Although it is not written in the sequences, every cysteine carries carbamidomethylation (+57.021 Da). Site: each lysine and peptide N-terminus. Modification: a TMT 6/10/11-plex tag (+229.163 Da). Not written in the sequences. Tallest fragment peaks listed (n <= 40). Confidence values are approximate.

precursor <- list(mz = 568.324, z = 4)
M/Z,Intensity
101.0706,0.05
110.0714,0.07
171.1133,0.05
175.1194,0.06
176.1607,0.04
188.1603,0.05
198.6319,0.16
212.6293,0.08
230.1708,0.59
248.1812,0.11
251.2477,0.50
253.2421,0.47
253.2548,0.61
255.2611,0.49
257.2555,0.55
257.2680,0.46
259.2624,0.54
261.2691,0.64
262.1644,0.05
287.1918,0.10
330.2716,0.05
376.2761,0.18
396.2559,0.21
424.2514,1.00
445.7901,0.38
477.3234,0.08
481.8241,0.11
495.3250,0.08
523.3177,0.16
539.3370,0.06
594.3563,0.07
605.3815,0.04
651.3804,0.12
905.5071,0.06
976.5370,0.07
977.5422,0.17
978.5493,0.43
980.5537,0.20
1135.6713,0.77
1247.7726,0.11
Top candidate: GHVAGQEDAVDKQTK [99%]
Modified residues: only the fixed ones
Theoretical neutral mass: 2269.2635 Da
Share of listed intensity explained: 32%
Protein match: Inositol 1,4,5-trisphosphate receptor (MGAL_10B034685, A0A8B6FUU9)
Location: 1830-1844
Order not fixed by the main ion series: Q6-D8, A9-V10
Marked peaks: imm Q at 101.0706, imm H at 110.0714, b2++ at 212.6293, whole tag at 230.1708, b3++ at 262.1644, b1 at 287.1918, y1 at 376.2761, a2 at 396.2559, b2 at 424.2514, y2 at 477.3234, y4++ at 481.8241, a3 at 495.3250, b3 at 523.3177, y5++ at 539.3370, b4 at 594.3563, y3 at 605.3815, b5 at 651.3804, y7 at 1247.7726

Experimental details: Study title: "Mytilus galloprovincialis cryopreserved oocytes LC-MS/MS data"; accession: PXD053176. The sample was obtained from Mytilus galloprovincialis. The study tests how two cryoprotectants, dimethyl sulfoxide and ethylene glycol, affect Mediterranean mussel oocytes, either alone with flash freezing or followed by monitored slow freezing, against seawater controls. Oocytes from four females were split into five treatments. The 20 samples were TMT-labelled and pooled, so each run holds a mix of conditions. Sample details: material: oocytes; multiplexed conditions: seawater control, DMSO 1.5 M, ethylene glycol 1.5 M, each cryoprotectant with flash freezing or monitored slow freezing; fraction: 4. For digestion, trypsin was used. Note that the instrument was LTQ Orbitrap Elite.